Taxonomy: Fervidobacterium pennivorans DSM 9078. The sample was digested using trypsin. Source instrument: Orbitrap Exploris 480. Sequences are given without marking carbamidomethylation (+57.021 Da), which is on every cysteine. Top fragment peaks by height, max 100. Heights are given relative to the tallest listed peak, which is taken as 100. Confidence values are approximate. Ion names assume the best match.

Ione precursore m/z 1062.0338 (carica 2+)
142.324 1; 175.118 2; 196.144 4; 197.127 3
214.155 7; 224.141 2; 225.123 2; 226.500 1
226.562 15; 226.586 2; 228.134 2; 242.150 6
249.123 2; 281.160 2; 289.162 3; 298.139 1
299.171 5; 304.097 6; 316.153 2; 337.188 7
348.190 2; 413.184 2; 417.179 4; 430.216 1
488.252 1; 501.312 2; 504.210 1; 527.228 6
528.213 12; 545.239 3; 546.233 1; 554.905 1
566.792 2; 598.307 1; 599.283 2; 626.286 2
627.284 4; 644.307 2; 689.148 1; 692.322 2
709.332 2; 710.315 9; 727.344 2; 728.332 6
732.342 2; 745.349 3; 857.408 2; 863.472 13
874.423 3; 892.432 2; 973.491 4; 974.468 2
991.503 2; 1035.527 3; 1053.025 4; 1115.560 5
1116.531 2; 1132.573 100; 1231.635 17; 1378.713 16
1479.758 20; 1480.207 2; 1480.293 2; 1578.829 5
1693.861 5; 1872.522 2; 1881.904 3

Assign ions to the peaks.
175.118 -> y1, 197.127 -> internal VP, 214.155 -> a2, 224.141 -> b2-H2O, 225.123 -> b2-NH3, 242.150 -> b2, 249.123 -> internal TF, 281.160 -> b3-H2O, 289.162 -> y2, 298.139 -> internal DVT-H2O, 299.171 -> b3, 304.097 -> internal GMD, 316.153 -> internal DVT, 348.190 -> internal VTF, 413.184 -> b4-NH3, 417.179 -> internal LGMD, 430.216 -> b4, 501.312 -> y4, 527.228 -> b5-H2O, 528.213 -> b5-NH3, 545.239 -> b5, 566.792 -> y10 2+, 627.284 -> b6-NH3, 644.307 -> b6, 727.344 -> b7-H2O, 728.332 -> b7-NH3, 745.349 -> b7, 863.472 -> y7, 874.423 -> b8-H2O, 892.432 -> b8, 973.491 -> b9-H2O, 974.468 -> b9-NH3, 991.503 -> b9, 1035.527 -> y9, 1053.025 -> prec-H2O 2+, 1115.560 -> y10-NH3, 1132.573 -> y10, 1231.635 -> y11, 1378.713 -> y12, 1479.758 -> y13, 1578.829 -> y14, 1693.861 -> y15, 1881.904 -> y17

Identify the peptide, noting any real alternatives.
QLGMDVTFVPGDFNTLVNR
Confidence in the match: very strong, 99%

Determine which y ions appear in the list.
y1, y2, y4, y7, y9, y10, y11, y12, y13, y14, y15 and y17.

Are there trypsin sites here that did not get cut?
Zero.